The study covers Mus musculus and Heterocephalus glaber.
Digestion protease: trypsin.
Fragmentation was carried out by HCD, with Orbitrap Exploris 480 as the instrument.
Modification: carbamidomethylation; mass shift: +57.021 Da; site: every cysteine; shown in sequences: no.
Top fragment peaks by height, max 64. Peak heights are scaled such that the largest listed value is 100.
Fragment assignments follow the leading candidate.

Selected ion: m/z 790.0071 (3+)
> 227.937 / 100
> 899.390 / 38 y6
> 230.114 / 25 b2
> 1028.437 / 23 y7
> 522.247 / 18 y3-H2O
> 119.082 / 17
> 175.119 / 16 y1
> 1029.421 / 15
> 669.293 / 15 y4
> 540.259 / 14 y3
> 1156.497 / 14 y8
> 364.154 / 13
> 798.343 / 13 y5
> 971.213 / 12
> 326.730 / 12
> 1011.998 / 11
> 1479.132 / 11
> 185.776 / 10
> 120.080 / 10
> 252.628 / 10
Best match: TQYEAVATSNM[+15.9949]QETEEW[+15.9949]YR, probability 40%